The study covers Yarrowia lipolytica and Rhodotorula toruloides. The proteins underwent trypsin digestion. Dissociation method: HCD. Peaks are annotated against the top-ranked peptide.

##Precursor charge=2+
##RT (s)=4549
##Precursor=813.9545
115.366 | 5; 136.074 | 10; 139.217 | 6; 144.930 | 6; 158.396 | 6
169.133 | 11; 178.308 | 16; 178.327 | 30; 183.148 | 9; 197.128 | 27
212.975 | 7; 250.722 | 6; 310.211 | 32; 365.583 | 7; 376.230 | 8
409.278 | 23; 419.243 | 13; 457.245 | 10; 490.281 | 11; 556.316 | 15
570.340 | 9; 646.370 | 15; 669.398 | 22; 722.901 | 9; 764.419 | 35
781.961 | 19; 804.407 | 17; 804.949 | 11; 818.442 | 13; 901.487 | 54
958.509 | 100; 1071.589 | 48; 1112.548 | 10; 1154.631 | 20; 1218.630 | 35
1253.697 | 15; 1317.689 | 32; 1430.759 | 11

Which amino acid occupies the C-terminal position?
Arginine, written R.

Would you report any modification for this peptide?
Yes. Modification list: oxidation on M5.

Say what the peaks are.
  419.243 y3
  490.281 y4
  646.370 y6
  901.487 y9
  958.509 y10
  1071.589 y11
  1218.630 y12
  1317.689 y13
  1430.759 y14
  764.419 y15^2
  197.128 b2
  310.211 b3
  409.278 b4
  556.316 b5
  669.398 b6
  1154.631 y12-CH4SO
  1253.697 y13-CH4SO
  169.133 a2
  804.949 parent-H2O^2
  457.245 int(PIVM[Oxidation])

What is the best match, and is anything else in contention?
VPIVM[Oxidation]IGPGTGVAPFR
ID confidence: confident

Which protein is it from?
NADPH--cytochrome P450 reductase (AAT19DRAFT_13286, A0A2T0AE44, Rhodotorula toruloides), residues 549 to 564 (not unique: other genes encoding it, 3).